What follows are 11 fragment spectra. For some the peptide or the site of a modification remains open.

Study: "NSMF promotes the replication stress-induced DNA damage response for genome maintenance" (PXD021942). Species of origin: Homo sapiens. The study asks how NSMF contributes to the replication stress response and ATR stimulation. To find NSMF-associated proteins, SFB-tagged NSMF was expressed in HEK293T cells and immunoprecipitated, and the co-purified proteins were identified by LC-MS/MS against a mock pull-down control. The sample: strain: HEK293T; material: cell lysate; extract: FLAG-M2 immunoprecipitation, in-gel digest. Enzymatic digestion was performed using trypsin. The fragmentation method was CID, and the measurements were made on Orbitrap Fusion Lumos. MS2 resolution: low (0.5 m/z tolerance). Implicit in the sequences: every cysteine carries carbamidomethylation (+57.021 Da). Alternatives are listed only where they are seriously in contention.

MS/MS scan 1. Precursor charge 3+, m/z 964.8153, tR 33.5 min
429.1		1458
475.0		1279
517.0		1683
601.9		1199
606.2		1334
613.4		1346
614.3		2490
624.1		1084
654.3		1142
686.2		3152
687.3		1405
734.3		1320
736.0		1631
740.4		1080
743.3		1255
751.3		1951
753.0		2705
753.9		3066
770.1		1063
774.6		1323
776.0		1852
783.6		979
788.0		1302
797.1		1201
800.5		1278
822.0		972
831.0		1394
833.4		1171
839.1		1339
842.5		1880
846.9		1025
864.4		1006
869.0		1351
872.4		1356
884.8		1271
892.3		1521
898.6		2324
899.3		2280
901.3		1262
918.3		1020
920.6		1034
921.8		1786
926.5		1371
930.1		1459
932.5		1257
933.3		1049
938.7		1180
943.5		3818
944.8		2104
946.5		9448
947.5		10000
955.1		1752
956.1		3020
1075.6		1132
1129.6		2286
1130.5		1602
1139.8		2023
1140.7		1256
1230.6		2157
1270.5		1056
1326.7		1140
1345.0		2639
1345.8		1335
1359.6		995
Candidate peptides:
* LKPNTPFAATSSM(ox)GLETEEQEPSIIGK via the M+1 peak (confidence 0.80)
Measured neutral mass: 2891.424 Da (M+1 peak)
Ion assignments:
429.1		1458 [none]
475.0		1279 [none]
517.0		1683 [none]
601.9		1199 [none]
606.2		1334 [none]
613.4		1346 [none]
614.3		2490 [y6]
624.1		1084 [none]
654.3		1142 [none]
686.2		3152 [none]
687.3		1405 [none]
734.3		1320 [none]
736.0		1631 [none]
740.4		1080 [none]
743.3		1255 [y7]
751.3		1951 [none]
753.0		2705 [none]
753.9		3066 [none]
770.1		1063 [none]
774.6		1323 [none]
776.0		1852 [none]
783.6		979 [none]
788.0		1302 [none]
797.1		1201 [none]
800.5		1278 [none]
822.0		972 [none]
831.0		1394 [none]
833.4		1171 [none]
839.1		1339 [y15++]
842.5		1880 [none]
846.9		1025 [none]
864.4		1006 [none]
869.0		1351 [none]
872.4		1356 [none]
884.8		1271 [none]
892.3		1521 [none]
898.6		2324 [none]
899.3		2280 [none]
901.3		1262 [none]
918.3		1020 [none]
920.6		1034 [none]
921.8		1786 [none]
926.5		1371 [none]
930.1		1459 [none]
932.5		1257 [none]
933.3		1049 [none]
938.7		1180 [none]
943.5		3818 [none]
944.8		2104 [none]
946.5		9448 [b18++]
947.5		10000 [none]
955.1		1752 [none]
956.1		3020 [none]
1075.6		1132 [none]
1129.6		2286 [y10]
1130.5		1602 [y10 isotope]
1139.8		2023 [b21++]
1140.7		1256 [none]
1230.6		2157 [y11]
1270.5		1056 [none]
1326.7		1140 [none]
1345.0		2639 [b25++]
1345.8		1335 [none]
1359.6		995 [y12]

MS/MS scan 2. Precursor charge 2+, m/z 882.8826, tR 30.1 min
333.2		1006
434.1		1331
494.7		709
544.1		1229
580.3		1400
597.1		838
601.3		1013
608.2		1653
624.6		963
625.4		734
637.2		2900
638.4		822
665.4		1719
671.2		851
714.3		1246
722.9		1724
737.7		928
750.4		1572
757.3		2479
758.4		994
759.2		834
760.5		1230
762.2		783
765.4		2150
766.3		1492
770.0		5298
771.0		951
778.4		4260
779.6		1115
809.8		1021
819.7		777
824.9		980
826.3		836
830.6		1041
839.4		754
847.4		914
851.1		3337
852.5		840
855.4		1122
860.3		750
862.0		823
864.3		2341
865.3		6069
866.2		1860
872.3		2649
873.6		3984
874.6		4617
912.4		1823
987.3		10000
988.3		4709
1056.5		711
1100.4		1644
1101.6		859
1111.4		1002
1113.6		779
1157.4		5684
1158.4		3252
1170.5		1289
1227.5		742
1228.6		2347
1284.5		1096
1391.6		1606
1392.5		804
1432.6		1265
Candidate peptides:
* LLM(ox)M(diox)AGIDDCYTSAR (confidence 0.90)
Theoretical neutral mass: 1763.7528 Da | Mass error: -1.2 ppm | Organism: Homo sapiens | Measured neutral mass: 1763.751 Da
Ion assignments:
333.2		1006 [y3]
434.1		1331 [y4]
494.7		709 [none]
544.1		1229 [none]
580.3		1400 [a5 or y5-NH3]
597.1		838 [y5]
601.3		1013 [none]
608.2		1653 [b5]
624.6		963 [none]
625.4		734 [none]
637.2		2900 [a6]
638.4		822 [none]
665.4		1719 [b6]
671.2		851 [none]
714.3		1246 [none]
722.9		1724 [none]
737.7		928 [none]
750.4		1572 [none]
757.3		2479 [y6]
758.4		994 [y6 isotope]
759.2		834 [none]
760.5		1230 [none]
762.2		783 [none]
765.4		2150 [none]
766.3		1492 [none]
770.0		5298 [y13++]
771.0		951 [none]
778.4		4260 [b7]
779.6		1115 [b7 isotope]
809.8		1021 [none]
819.7		777 [none]
824.9		980 [none]
826.3		836 [y14++]
830.6		1041 [none]
839.4		754 [none]
847.4		914 [none]
851.1		3337 [none]
852.5		840 [none]
855.4		1122 [none]
860.3		750 [none]
862.0		823 [none]
864.3		2341 [none]
865.3		6069 [none]
866.2		1860 [none]
872.3		2649 [y7]
873.6		3984 [prec-H2O++]
874.6		4617 [none]
912.4		1823 [none]
987.3		10000 [y8]
988.3		4709 [y8 isotope]
1056.5		711 [none]
1100.4		1644 [y9]
1101.6		859 [none]
1111.4		1002 [none]
1113.6		779 [none]
1157.4		5684 [y10]
1158.4		3252 [y10 isotope]
1170.5		1289 [none]
1227.5		742 [none]
1228.6		2347 [y11]
1284.5		1096 [none]
1391.6		1606 [y12]
1392.5		804 [y12 isotope]
1432.6		1265 [b12]

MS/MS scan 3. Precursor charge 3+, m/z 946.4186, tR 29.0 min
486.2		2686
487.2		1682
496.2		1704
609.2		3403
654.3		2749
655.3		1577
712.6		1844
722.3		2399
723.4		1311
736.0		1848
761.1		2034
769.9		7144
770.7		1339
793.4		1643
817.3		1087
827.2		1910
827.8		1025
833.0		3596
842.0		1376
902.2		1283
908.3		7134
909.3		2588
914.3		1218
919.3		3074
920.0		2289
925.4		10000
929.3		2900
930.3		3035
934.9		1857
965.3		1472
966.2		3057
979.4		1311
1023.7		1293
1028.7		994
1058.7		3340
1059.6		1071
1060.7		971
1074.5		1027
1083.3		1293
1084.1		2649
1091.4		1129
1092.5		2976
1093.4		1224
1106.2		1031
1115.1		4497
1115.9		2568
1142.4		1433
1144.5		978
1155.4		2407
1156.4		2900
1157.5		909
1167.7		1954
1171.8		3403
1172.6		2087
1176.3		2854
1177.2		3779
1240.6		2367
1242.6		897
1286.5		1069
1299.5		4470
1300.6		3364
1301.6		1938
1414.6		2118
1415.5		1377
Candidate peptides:
* N(deam)GADHLLADAYSGHDGSPEM(ox)QPAPQNK (confidence 0.90)
Theoretical neutral mass: 2836.2359 Da | Mass error: -0.7 ppm | Organism: Homo sapiens | Measured neutral mass: 2836.234 Da
Ion assignments:
486.2		2686 [y4]
487.2		1682 [none]
496.2		1704 [b5]
609.2		3403 [b6]
654.3		2749 [y6]
655.3		1577 [none]
712.6		1844 [b14++]
722.3		2399 [b7]
723.4		1311 [b7 isotope]
736.0		1848 [none]
761.1		2034 [none]
769.9		7144 [b15++]
770.7		1339 [none]
793.4		1643 [b8]
817.3		1087 [none]
827.2		1910 [none]
827.8		1025 [none]
833.0		3596 [b17-H2O++]
842.0		1376 [b17++]
902.2		1283 [none]
908.3		7134 [b9 or y26+++]
909.3		2588 [none]
914.3		1218 [none]
919.3		3074 [none]
920.0		2289 [none]
925.4		10000 [none]
929.3		2900 [y8]
930.3		3035 [y17++]
934.9		1857 [none]
965.3		1472 [y18++]
966.2		3057 [none]
979.4		1311 [b10]
1023.7		1293 [none]
1028.7		994 [b20++]
1058.7		3340 [y20++]
1059.6		1071 [none]
1060.7		971 [none]
1074.5		1027 [none]
1083.3		1293 [none]
1084.1		2649 [none]
1091.4		1129 [none]
1092.5		2976 [b21++]
1093.4		1224 [none]
1106.2		1031 [none]
1115.1		4497 [y21++]
1115.9		2568 [none]
1142.4		1433 [b11]
1144.5		978 [none]
1155.4		2407 [y10]
1156.4		2900 [none]
1157.5		909 [none]
1167.7		1954 [none]
1171.8		3403 [y22++]
1172.6		2087 [none]
1176.3		2854 [none]
1177.2		3779 [none]
1240.6		2367 [none]
1242.6		897 [y11]
1286.5		1069 [b13]
1299.5		4470 [y12]
1300.6		3364 [y12 isotope]
1301.6		1938 [none]
1414.6		2118 [y13]
1415.5		1377 [y13 isotope]

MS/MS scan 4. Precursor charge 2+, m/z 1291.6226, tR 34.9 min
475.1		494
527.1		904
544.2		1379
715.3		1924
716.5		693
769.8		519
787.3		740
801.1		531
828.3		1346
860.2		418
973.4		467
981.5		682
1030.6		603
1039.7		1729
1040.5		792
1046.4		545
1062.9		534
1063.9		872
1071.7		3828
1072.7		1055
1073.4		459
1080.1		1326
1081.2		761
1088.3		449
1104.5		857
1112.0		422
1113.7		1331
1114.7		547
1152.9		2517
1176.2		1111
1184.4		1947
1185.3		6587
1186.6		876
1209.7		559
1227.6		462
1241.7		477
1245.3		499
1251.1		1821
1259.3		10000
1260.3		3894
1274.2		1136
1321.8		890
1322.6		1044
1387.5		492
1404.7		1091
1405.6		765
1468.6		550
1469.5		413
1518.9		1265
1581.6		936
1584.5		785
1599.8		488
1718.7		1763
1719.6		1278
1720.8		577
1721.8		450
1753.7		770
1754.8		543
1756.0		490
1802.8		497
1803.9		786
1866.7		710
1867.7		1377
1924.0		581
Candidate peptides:
* VNPEPNVIHIM(ox)GCYILGNPNGEK via the M+1 peak (confidence 0.40)
* VNPEPN(deam)VIHIM(ox)GCYILGNPNGEK (confidence 0.25)
* VN(deam)PEPNVIHIM(ox)GCYILGNPNGEK (confidence 0.20)
The extra dalton could be deamidation or an isotope peak.
Organism: Homo sapiens | Measured neutral mass: 2581.231 Da (M+1 peak)
Ion assignments (best match):
475.1		494 [none]
527.1		904 [y5-NH3]
544.2		1379 [y5]
715.3		1924 [y7]
716.5		693 [y7 isotope]
769.8		519 [none]
787.3		740 [none]
801.1		531 [none]
828.3		1346 [y8]
860.2		418 [none]
973.4		467 [none]
981.5		682 [none]
1030.6		603 [none]
1039.7		1729 [none]
1040.5		792 [none]
1046.4		545 [none]
1062.9		534 [none]
1063.9		872 [none]
1071.7		3828 [y19++]
1072.7		1055 [none]
1073.4		459 [none]
1080.1		1326 [none]
1081.2		761 [none]
1088.3		449 [none]
1104.5		857 [y10]
1112.0		422 [none]
1113.7		1331 [b10]
1114.7		547 [b10 isotope]
1152.9		2517 [none]
1176.2		1111 [none]
1184.4		1947 [y21++]
1185.3		6587 [none]
1186.6		876 [none]
1209.7		559 [none]
1227.6		462 [none]
1241.7		477 [y22++]
1245.3		499 [none]
1251.1		1821 [none]
1259.3		10000 [none]
1260.3		3894 [none]
1274.2		1136 [none]
1321.8		890 [y12]
1322.6		1044 [none]
1387.5		492 [none]
1404.7		1091 [none]
1405.6		765 [none]
1468.6		550 [y13]
1469.5		413 [y13 isotope]
1518.9		1265 [none]
1581.6		936 [y14]
1584.5		785 [none]
1599.8		488 [none]
1718.7		1763 [y15]
1719.6		1278 [y15 isotope]
1720.8		577 [none]
1721.8		450 [none]
1753.7		770 [b15]
1754.8		543 [b15 isotope]
1756.0		490 [none]
1802.8		497 [none]
1803.9		786 [none]
1866.7		710 [b16]
1867.7		1377 [none]
1924.0		581 [b17]

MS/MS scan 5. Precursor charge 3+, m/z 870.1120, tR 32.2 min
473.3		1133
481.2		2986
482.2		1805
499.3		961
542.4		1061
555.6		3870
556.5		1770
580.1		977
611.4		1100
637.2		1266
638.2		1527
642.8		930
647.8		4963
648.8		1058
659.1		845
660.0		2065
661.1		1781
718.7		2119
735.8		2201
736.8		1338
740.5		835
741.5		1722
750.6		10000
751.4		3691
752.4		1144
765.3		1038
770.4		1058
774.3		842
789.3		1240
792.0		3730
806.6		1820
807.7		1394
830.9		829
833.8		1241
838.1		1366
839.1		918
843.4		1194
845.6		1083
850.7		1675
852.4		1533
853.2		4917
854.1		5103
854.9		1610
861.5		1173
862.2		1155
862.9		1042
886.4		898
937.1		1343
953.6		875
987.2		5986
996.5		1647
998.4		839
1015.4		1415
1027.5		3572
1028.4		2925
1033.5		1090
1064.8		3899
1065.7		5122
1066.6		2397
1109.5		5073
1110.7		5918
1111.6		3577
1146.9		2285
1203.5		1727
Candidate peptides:
* THLRDM(ox)IILPEM(diox)VGSMVGVYNGK (confidence 0.15)
* THLRDM(ox)IILPEMVGSM(diox)VGVYNGK (confidence 0.15)
These differ only in where the modification sits.
Measured neutral mass: 2607.314 Da
Ion assignments (best match):
473.3		1133 [none]
481.2		2986 [y4]
482.2		1805 [none]
499.3		961 [none]
542.4		1061 [none]
555.6		3870 [b9++ or y11++]
556.5		1770 [none]
580.1		977 [none]
611.4		1100 [none]
637.2		1266 [y6 or y12++]
638.2		1527 [none]
642.8		930 [none]
647.8		4963 [none]
648.8		1058 [none]
659.1		845 [none]
660.0		2065 [none]
661.1		1781 [none]
718.7		2119 [none]
735.8		2201 [none]
736.8		1338 [none]
740.5		835 [none]
741.5		1722 [none]
750.6		10000 [y14++]
751.4		3691 [none]
752.4		1144 [none]
765.3		1038 [none]
770.4		1058 [b6]
774.3		842 [none]
789.3		1240 [none]
792.0		3730 [none]
806.6		1820 [none]
807.7		1394 [none]
830.9		829 [none]
833.8		1241 [none]
838.1		1366 [none]
839.1		918 [none]
843.4		1194 [none]
845.6		1083 [none]
850.7		1675 [none]
852.4		1533 [none]
853.2		4917 [none]
854.1		5103 [none]
854.9		1610 [none]
861.5		1173 [none]
862.2		1155 [none]
862.9		1042 [none]
886.4		898 [none]
937.1		1343 [b16++]
953.6		875 [none]
987.2		5986 [none]
996.5		1647 [b8]
998.4		839 [none]
1015.4		1415 [none]
1027.5		3572 [none]
1028.4		2925 [none]
1033.5		1090 [none]
1064.8		3899 [b19++]
1065.7		5122 [none]
1066.6		2397 [none]
1109.5		5073 [b9]
1110.7		5918 [y11]
1111.6		3577 [y11 isotope]
1146.9		2285 [none]
1203.5		1727 [none]

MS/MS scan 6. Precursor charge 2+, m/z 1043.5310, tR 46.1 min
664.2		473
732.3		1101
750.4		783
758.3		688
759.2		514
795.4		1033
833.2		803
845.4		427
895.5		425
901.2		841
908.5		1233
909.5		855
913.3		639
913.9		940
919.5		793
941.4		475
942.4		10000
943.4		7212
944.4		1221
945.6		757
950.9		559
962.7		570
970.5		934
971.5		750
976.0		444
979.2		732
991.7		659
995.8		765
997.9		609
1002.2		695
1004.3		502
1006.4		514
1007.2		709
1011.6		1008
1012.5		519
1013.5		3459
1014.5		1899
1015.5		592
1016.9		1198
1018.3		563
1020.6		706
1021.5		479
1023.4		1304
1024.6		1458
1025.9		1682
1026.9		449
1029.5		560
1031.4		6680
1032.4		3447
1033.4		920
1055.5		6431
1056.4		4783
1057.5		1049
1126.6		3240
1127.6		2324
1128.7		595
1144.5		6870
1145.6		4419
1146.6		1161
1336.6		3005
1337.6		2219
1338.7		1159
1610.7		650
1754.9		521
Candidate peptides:
* VYTISGEPALLPSPEAEAIE (confidence 0.90)
Theoretical neutral mass: 2085.0518 Da | Mass error: -2.1 ppm | Organism: Homo sapiens | Measured neutral mass: 2085.047 Da
Ion assignments:
664.2		473 [none]
732.3		1101 [b7-H2O]
750.4		783 [b7]
758.3		688 [y7]
759.2		514 [none]
795.4		1033 [none]
833.2		803 [none]
845.4		427 [y8]
895.5		425 [none]
901.2		841 [none]
908.5		1233 [none]
909.5		855 [none]
913.3		639 [none]
913.9		940 [none]
919.5		793 [none]
941.4		475 [none]
942.4		10000 [y9]
943.4		7212 [y9 isotope]
944.4		1221 [none]
945.6		757 [none]
950.9		559 [none]
962.7		570 [none]
970.5		934 [none]
971.5		750 [none]
976.0		444 [none]
979.2		732 [none]
991.7		659 [none]
995.8		765 [none]
997.9		609 [none]
1002.2		695 [none]
1004.3		502 [none]
1006.4		514 [none]
1007.2		709 [none]
1011.6		1008 [none]
1012.5		519 [none]
1013.5		3459 [b10-H2O]
1014.5		1899 [b10-H2O isotope]
1015.5		592 [none]
1016.9		1198 [none]
1018.3		563 [none]
1020.6		706 [none]
1021.5		479 [none]
1023.4		1304 [none]
1024.6		1458 [none]
1025.9		1682 [none]
1026.9		449 [none]
1029.5		560 [none]
1031.4		6680 [b10]
1032.4		3447 [b10 isotope]
1033.4		920 [none]
1055.5		6431 [y10]
1056.4		4783 [y10 isotope]
1057.5		1049 [none]
1126.6		3240 [b11-H2O]
1127.6		2324 [b11-H2O isotope]
1128.7		595 [none]
1144.5		6870 [b11]
1145.6		4419 [b11 isotope]
1146.6		1161 [none]
1336.6		3005 [y13]
1337.6		2219 [y13 isotope]
1338.7		1159 [none]
1610.7		650 [none]
1754.9		521 [b17]

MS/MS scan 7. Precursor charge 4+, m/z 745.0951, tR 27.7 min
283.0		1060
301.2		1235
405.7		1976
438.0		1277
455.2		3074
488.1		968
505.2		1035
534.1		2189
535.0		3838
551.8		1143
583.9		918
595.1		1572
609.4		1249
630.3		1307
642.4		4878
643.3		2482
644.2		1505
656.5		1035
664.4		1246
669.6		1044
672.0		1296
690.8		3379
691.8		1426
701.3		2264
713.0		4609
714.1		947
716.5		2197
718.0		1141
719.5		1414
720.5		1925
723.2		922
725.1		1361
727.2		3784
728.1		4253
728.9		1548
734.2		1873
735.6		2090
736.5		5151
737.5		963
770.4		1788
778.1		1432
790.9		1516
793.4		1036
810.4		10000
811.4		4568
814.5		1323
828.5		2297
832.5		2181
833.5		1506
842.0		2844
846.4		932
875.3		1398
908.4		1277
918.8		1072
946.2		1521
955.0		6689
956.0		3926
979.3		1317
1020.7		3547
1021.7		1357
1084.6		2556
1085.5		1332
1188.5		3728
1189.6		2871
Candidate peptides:
* N(deam)GADHLLADAYSGHDGSPEMQPAPQNKR (confidence 0.85)
Theoretical neutral mass: 2976.3420 Da | Mass error: +3.1 ppm | Organism: Homo sapiens | Measured neutral mass: 2976.351 Da
Ion assignments:
283.0		1060 [none]
301.2		1235 [none]
405.7		1976 [none]
438.0		1277 [none]
455.2		3074 [b9++]
488.1		968 [none]
505.2		1035 [none]
534.1		2189 [none]
535.0		3838 [none]
551.8		1143 [none]
583.9		918 [y16+++]
595.1		1572 [none]
609.4		1249 [b6]
630.3		1307 [none]
642.4		4878 [y5]
643.3		2482 [y5 isotope]
644.2		1505 [none]
656.5		1035 [none]
664.4		1246 [none]
669.6		1044 [none]
672.0		1296 [none]
690.8		3379 [y19+++]
691.8		1426 [none]
701.3		2264 [none]
713.0		4609 [none]
714.1		947 [none]
716.5		2197 [none]
718.0		1141 [none]
719.5		1414 [none]
720.5		1925 [y13++]
723.2		922 [none]
725.1		1361 [none]
727.2		3784 [none]
728.1		4253 [none]
728.9		1548 [none]
734.2		1873 [none]
735.6		2090 [none]
736.5		5151 [none]
737.5		963 [none]
770.4		1788 [none]
778.1		1432 [y14++]
790.9		1516 [none]
793.4		1036 [b8]
810.4		10000 [y7]
811.4		4568 [y7 isotope]
814.5		1323 [none]
828.5		2297 [none]
832.5		2181 [none]
833.5		1506 [none]
842.0		2844 [b17++]
846.4		932 [y15++]
875.3		1398 [y16++]
908.4		1277 [b9]
918.8		1072 [y17++]
946.2		1521 [none]
955.0		6689 [b19++ or y27+++]
956.0		3926 [none]
979.3		1317 [b10]
1020.7		3547 [b20++]
1021.7		1357 [none]
1084.6		2556 [none]
1085.5		1332 [none]
1188.5		3728 [none]
1189.6		2871 [none]

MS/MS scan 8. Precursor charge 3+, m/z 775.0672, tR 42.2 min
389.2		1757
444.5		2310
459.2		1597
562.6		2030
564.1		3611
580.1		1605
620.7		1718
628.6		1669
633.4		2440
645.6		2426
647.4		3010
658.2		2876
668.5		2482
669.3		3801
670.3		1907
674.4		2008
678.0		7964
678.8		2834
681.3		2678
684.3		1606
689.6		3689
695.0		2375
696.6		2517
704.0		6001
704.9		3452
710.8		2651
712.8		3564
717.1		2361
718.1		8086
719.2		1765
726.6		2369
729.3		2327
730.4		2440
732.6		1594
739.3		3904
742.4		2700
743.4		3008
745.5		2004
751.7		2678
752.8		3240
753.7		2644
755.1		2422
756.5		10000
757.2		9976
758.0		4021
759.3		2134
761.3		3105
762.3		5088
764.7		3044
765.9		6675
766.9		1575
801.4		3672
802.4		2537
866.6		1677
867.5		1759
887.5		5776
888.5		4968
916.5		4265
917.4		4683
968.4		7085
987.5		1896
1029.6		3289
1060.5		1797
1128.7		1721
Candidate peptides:
* EAHQLFLEPEVLDPESVELK via the M+1 peak (confidence 0.65)
Measured neutral mass: 2322.180 Da (M+1 peak)
Ion assignments:
389.2		1757 [y3]
444.5		2310 [none]
459.2		1597 [none]
562.6		2030 [none]
564.1		3611 [none]
580.1		1605 [none]
620.7		1718 [none]
628.6		1669 [none]
633.4		2440 [none]
645.6		2426 [none]
647.4		3010 [b11++]
658.2		2876 [none]
668.5		2482 [none]
669.3		3801 [none]
670.3		1907 [none]
674.4		2008 [none]
678.0		7964 [y12++]
678.8		2834 [none]
681.3		2678 [none]
684.3		1606 [none]
689.6		3689 [none]
695.0		2375 [b12-H2O++]
696.6		2517 [none]
704.0		6001 [b12++]
704.9		3452 [none]
710.8		2651 [none]
712.8		3564 [none]
717.1		2361 [none]
718.1		8086 [none]
719.2		1765 [none]
726.6		2369 [none]
729.3		2327 [none]
730.4		2440 [none]
732.6		1594 [none]
739.3		3904 [none]
742.4		2700 [y13++]
743.4		3008 [none]
745.5		2004 [none]
751.7		2678 [none]
752.8		3240 [none]
753.7		2644 [none]
755.1		2422 [none]
756.5		10000 [none]
757.2		9976 [none]
758.0		4021 [none]
759.3		2134 [none]
761.3		3105 [b13++]
762.3		5088 [none]
764.7		3044 [none]
765.9		6675 [none]
766.9		1575 [none]
801.4		3672 [y7]
802.4		2537 [none]
866.6		1677 [none]
867.5		1759 [none]
887.5		5776 [none]
888.5		4968 [none]
916.5		4265 [y8]
917.4		4683 [none]
968.4		7085 [b8]
987.5		1896 [none]
1029.6		3289 [y9]
1060.5		1797 [none]
1128.7		1721 [y10]

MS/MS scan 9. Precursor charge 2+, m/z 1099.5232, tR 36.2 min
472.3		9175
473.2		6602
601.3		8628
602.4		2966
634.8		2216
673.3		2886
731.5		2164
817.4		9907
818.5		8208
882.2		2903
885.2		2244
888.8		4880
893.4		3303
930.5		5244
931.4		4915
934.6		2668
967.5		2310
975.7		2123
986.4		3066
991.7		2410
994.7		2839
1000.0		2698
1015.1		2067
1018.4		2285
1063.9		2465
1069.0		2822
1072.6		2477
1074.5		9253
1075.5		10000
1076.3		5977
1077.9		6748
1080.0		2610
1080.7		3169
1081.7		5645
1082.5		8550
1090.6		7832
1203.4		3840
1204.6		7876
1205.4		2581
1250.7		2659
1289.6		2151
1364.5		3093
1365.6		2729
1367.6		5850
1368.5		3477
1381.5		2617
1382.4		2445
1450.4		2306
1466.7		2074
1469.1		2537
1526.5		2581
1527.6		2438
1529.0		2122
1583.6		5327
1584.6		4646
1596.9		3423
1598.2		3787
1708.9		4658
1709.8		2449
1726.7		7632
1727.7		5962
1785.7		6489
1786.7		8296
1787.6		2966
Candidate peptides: unknown
Measured neutral mass: 2197.032 Da

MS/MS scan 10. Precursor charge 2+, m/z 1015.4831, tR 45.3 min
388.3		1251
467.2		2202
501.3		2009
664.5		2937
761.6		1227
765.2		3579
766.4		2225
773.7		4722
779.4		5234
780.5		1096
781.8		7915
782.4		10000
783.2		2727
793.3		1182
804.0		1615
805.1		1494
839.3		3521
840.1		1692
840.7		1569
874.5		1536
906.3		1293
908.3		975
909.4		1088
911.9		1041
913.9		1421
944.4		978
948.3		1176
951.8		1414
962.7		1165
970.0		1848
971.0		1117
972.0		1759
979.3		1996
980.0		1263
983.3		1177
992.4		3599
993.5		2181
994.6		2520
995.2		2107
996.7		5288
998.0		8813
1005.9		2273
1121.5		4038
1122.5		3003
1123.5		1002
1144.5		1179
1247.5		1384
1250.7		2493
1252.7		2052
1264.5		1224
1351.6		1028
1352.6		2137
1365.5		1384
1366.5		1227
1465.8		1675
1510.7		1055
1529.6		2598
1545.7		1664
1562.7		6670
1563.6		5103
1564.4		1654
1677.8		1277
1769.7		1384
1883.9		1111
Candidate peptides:
* GFFDPNTEENLTYLQLK via the M+1 peak (confidence 0.85)
Theoretical neutral mass: 2027.9840 Da | Organism: Homo sapiens | Measured neutral mass: 2028.952 Da (M+1 peak)
Ion assignments:
388.3		1251 [y3]
467.2		2202 [b4]
501.3		2009 [y4]
664.5		2937 [y5]
761.6		1227 [none]
765.2		3579 [y6]
766.4		2225 [none]
773.7		4722 [none]
779.4		5234 [b7]
780.5		1096 [b7 isotope]
781.8		7915 [y13++]
782.4		10000 [none]
783.2		2727 [none]
793.3		1182 [none]
804.0		1615 [none]
805.1		1494 [none]
839.3		3521 [y14++]
840.1		1692 [none]
840.7		1569 [none]
874.5		1536 [none]
906.3		1293 [none]
908.3		975 [b8]
909.4		1088 [none]
911.9		1041 [none]
913.9		1421 [none]
944.4		978 [none]
948.3		1176 [none]
951.8		1414 [none]
962.7		1165 [none]
970.0		1848 [none]
971.0		1117 [none]
972.0		1759 [none]
979.3		1996 [none]
980.0		1263 [none]
983.3		1177 [none]
992.4		3599 [y8]
993.5		2181 [y8 isotope]
994.6		2520 [none]
995.2		2107 [none]
996.7		5288 [none]
998.0		8813 [none]
1005.9		2273 [prec-H2O++]
1121.5		4038 [y9]
1122.5		3003 [y9 isotope]
1123.5		1002 [none]
1144.5		1179 [none]
1247.5		1384 [b11-NH3]
1250.7		2493 [y10]
1252.7		2052 [none]
1264.5		1224 [b11]
1351.6		1028 [y11]
1352.6		2137 [none]
1365.5		1384 [b12]
1366.5		1227 [b12 isotope]
1465.8		1675 [y12]
1510.7		1055 [b13-H2O]
1529.6		2598 [none]
1545.7		1664 [y13-NH3]
1562.7		6670 [y13]
1563.6		5103 [y13 isotope]
1564.4		1654 [none]
1677.8		1277 [y14]
1769.7		1384 [b15]
1883.9		1111 [none]

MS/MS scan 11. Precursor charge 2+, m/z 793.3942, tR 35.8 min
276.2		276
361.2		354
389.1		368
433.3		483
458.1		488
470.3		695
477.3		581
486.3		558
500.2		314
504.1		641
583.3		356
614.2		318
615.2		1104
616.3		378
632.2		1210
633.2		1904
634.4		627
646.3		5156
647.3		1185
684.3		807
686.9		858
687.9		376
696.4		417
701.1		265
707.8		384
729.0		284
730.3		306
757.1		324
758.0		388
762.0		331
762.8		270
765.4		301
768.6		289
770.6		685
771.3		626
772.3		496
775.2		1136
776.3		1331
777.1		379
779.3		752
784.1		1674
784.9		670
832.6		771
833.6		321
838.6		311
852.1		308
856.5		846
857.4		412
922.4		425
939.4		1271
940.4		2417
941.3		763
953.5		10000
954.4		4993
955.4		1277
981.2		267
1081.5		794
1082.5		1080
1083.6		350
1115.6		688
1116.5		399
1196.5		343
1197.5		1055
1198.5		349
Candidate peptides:
* AFGLDQ(deam)PPLPETSGR (confidence 0.98)
Theoretical neutral mass: 1584.7784 Da | Mass error: -2.9 ppm | Organism: Homo sapiens | Measured neutral mass: 1584.774 Da
Ion assignments:
276.2		276 [b3]
361.2		354 [a4]
389.1		368 [b4]
433.3		483 [none]
458.1		488 [none]
470.3		695 [none]
477.3		581 [y9++]
486.3		558 [b5-H2O]
500.2		314 [none]
504.1		641 [b5]
583.3		356 [none]
614.2		318 [none]
615.2		1104 [b6-H2O]
616.3		378 [none]
632.2		1210 [none]
633.2		1904 [b6]
634.4		627 [b6 isotope]
646.3		5156 [y6]
647.3		1185 [y6 isotope]
684.3		807 [y13++]
686.9		858 [none]
687.9		376 [none]
696.4		417 [none]
701.1		265 [none]
707.8		384 [none]
729.0		284 [none]
730.3		306 [b7]
757.1		324 [none]
758.0		388 [none]
762.0		331 [none]
762.8		270 [none]
765.4		301 [none]
768.6		289 [none]
770.6		685 [none]
771.3		626 [none]
772.3		496 [none]
775.2		1136 [none]
776.3		1331 [none]
777.1		379 [none]
779.3		752 [none]
784.1		1674 [none]
784.9		670 [none]
832.6		771 [none]
833.6		321 [none]
838.6		311 [none]
852.1		308 [none]
856.5		846 [y8]
857.4		412 [y8 isotope]
922.4		425 [b9-H2O]
939.4		1271 [none]
940.4		2417 [b9]
941.3		763 [b9 isotope]
953.5		10000 [y9]
954.4		4993 [y9 isotope]
955.4		1277 [none]
981.2		267 [none]
1081.5		794 [none]
1082.5		1080 [y10]
1083.6		350 [y10 isotope]
1115.6		688 [none]
1116.5		399 [none]
1196.5		343 [none]
1197.5		1055 [y11]
1198.5		349 [y11 isotope]